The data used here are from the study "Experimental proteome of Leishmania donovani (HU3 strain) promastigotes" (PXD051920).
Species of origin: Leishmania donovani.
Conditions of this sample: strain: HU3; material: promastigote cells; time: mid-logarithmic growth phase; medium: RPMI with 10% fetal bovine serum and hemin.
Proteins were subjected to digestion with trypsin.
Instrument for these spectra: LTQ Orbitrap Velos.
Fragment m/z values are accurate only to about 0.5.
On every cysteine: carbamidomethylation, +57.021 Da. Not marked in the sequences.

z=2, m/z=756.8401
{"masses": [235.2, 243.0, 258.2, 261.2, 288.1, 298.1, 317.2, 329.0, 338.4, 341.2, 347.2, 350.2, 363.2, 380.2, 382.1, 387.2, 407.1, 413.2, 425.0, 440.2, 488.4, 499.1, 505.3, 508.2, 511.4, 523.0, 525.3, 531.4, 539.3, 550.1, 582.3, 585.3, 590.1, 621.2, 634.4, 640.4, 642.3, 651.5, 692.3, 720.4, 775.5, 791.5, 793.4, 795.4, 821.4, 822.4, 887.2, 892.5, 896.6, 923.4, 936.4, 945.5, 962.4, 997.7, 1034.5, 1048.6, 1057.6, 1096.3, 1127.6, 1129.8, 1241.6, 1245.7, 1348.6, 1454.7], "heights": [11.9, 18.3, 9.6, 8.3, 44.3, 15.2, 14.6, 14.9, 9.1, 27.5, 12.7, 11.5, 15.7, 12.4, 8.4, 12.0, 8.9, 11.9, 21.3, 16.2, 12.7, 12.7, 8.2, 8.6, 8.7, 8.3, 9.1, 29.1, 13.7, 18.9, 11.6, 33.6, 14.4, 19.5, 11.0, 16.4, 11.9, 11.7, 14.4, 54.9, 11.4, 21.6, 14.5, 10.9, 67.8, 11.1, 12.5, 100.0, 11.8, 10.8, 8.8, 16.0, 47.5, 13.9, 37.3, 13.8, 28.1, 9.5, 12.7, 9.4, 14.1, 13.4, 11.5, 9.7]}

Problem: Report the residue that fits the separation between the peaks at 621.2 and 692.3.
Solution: The distance between the peaks is 71.1, which fits the residue mass of alanine (A), 71.0.

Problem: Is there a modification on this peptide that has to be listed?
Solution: The answer is no.

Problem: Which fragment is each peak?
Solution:
- 317.2: y3
- 720.4: y6
- 821.4: y7
- 892.5: y8
- 1034.5: y10
- 582.3: y11++
- 235.2: b2
- 350.2: b3
- 550.1: b5
- 621.2: b6
- 692.3: b7
- 793.4: b8
- 945.5: y9-H2O
- 1348.6: b13-H2O
- 822.4: y7 isotope

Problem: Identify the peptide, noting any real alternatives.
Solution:
  AYDEAAATQCDAVK, probability 99%

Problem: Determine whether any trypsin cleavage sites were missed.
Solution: Missed cleavages: none.